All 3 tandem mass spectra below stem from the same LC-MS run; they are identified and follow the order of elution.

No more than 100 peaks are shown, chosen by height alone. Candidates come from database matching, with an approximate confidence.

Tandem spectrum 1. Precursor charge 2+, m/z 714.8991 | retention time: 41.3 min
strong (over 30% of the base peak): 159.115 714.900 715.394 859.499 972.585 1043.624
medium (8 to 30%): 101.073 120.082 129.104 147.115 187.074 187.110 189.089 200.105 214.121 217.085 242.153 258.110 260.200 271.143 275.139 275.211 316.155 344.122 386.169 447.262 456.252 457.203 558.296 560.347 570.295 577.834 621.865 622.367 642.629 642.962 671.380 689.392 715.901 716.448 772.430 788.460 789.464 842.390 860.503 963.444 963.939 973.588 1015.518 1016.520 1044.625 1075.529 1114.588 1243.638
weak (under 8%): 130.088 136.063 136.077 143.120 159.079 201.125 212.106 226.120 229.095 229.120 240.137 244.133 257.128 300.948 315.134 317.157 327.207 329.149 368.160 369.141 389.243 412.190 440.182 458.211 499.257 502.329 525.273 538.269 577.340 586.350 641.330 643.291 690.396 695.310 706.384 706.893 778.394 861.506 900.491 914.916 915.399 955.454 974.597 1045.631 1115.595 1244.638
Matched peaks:
147.115: y1
275.211: y2
447.262: y4
560.347: y5
689.392: y6
788.460: y7
859.499: y8
972.585: y9
1043.624: y10
586.350: y11^2
621.865: y12^2
187.074: b2
258.110: b3
386.169: b4
570.295: b6
641.330: b7
129.104: y1-H2O
130.088: y1-NH3
671.380: y6-H2O
577.340: y11-H2O^2
577.834: y11-NH3^2
368.160: b4-H2O
369.141: b4-NH3
440.182: b5-NH3
159.079: a2
706.384: precursor-NH3^2
714.900: precursor^2
200.105: int AQ
201.125: int VE-CO
229.120: int VE
244.133: int DK
271.143: int AQA
315.134: int DAQ
101.073: Imm-Q
622.367: y12^2 13C
690.396: y6 13C
789.464: y7 13C
860.503: y8 13C
861.506: y8 13C2
973.588: y9 13C
974.597: y9 13C2
1044.625: y10 13C
1045.631: y10 13C2
Proposed sequence: ADAQALAVELGDKK, almost certain, 99%
PTMs: none

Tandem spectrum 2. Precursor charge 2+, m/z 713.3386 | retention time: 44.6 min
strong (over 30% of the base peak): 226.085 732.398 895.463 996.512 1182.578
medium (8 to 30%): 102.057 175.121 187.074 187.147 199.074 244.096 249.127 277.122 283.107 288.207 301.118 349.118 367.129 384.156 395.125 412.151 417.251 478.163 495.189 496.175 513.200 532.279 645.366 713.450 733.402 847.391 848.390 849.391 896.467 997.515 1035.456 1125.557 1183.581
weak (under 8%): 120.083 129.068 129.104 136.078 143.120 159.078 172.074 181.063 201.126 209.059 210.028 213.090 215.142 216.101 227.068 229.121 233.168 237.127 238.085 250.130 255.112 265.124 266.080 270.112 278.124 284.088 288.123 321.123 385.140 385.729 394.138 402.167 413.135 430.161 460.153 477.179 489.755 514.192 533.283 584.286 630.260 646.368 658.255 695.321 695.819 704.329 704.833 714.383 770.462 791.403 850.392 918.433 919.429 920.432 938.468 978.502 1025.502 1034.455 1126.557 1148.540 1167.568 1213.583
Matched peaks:
175.121: y1
288.207: y2
417.251: y3
532.279: y4
645.366: y5
732.398: y6
895.463: y7
996.512: y8
1125.557: y9
1182.578: y10
244.096: b2
301.118: b3
430.161: b4
978.502: y8-H2O
489.755: y8-H2O^2
226.085: b2-H2O
227.068: b2-NH3
283.107: b3-H2O
284.088: b3-NH3
412.151: b4-H2O
413.135: b4-NH3
513.200: b5-H2O
102.057: a1
216.101: a2
402.167: a4
704.329: precursor-H2O^2
159.078: int GE-CO
172.074: int NG
187.074: int GE
201.126: int SL
229.121: int LD
270.112: int GET-H2O
288.123: int GET
136.078: Imm-Y
533.283: y4 13C
646.368: y5 13C
704.833: precursor-H2O^2 13C
733.402: y6 13C
896.467: y7 13C
997.515: y8 13C
1126.557: y9 13C
1183.581: y10 13C
Proposed sequence: ENGETYSLDELR, almost certain, 99%
PTMs: none

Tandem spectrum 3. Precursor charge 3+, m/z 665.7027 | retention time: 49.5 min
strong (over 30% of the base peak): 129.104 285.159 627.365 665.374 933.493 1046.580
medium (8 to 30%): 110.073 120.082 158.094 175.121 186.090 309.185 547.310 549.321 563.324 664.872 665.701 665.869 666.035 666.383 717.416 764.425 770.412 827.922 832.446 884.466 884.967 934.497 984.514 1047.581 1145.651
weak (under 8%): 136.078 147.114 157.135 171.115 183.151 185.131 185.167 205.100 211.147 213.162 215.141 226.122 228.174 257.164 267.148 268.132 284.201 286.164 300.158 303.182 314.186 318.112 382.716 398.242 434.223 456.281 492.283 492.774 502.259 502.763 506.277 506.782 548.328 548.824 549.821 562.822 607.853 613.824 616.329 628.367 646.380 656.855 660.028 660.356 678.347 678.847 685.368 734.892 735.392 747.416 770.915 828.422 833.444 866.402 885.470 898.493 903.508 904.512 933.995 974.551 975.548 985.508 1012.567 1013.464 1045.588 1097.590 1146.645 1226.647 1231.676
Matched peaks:
175.121: y1
627.365: y6
314.186: y6^2
764.425: y7
382.716: y7^2
984.514: y9
1097.590: y10
1226.647: y11
613.824: y11^2
678.347: y12^2
734.892: y13^2
770.412: y14^2
827.922: y15^2
884.466: y16^2
228.174: b2
898.493: b8
1231.676: b11
158.094: y1-NH3
211.147: b2-NH3
660.028: precursor-NH3^3
665.701: precursor^3
285.159: int NAV
300.158: int LDA
110.073: Imm-H
136.078: Imm-Y
286.164: int NAV 13C
628.367: y6 13C
666.035: precursor^3 13C
678.847: y12^2 13C
735.392: y13^2 13C
770.915: y14^2 13C
828.422: y15^2 13C
884.967: y16^2 13C
885.470: y16^2 13C2
985.508: y9 13C
Proposed sequence: KVLDAIEELGYHPNAVAR, almost certain, 99%
PTMs: none

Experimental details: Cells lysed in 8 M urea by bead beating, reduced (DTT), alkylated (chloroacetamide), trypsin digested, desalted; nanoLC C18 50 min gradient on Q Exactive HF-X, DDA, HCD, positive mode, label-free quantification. The sample: material: bacterial cells; medium: meat simulation medium; time: exponential growth phase. Protease used: trypsin. Note that the data were acquired on Q Exactive HF-X with HCD fragmentation.